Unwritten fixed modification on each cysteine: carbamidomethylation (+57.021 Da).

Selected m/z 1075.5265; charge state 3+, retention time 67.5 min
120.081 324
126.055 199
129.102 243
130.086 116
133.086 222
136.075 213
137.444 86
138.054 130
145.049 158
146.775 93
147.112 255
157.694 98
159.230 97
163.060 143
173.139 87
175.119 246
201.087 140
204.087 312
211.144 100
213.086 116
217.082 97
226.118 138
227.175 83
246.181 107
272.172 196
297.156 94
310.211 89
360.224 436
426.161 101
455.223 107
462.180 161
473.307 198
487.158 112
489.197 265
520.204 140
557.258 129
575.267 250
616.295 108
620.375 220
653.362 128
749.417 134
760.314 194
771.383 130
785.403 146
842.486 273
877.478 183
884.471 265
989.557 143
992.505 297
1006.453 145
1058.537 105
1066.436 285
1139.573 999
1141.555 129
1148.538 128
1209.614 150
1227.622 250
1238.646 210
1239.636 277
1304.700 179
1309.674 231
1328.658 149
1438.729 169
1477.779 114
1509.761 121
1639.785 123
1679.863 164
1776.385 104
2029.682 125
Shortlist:
1. ASSSELPLVGNTAPDFEAEAVFDQEFINVK | very strong
Chemical formula: C144H218N34O50
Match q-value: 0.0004
Precursor neutral mass: 3223.558 Da
Order taken from the database: A1-E5, P7-L8, G10-A13, P14-E17
Identified fragments:
120.081	immonium F
129.102	y1-H2O
130.086	y1-NH3
147.112	y1
201.087	int EA
211.144	int LP
213.086	int PD
217.082	int SE
246.181	y2
310.211	int PLV
360.224	y3
462.180	b5
473.307	y4
489.197	int PDFE
520.204	int FDQE
557.258	b6-H2O
575.267	b6
620.375	y5
749.417	y6
785.403	b8
877.478	y7
884.471	b9
992.505	y8
1139.573	y9
1209.614	b13-H2O
1227.622	b13
1238.646	y10
1309.674	y11
1438.729	y12
1509.761	y13

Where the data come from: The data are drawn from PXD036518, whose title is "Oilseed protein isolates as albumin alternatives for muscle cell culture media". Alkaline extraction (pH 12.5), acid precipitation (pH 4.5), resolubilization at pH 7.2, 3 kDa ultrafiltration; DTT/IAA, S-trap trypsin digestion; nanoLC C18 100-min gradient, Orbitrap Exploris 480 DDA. Recorded for this sample: organism: Glycine max; material: soybean protein isolate; extract: alkaline extraction, acid precipitation, soluble at pH 7.2, ultrafiltration 3 kDa. Digestion of the proteins employed trypsin. Note that the data were acquired on Orbitrap Exploris 480 with HCD fragmentation.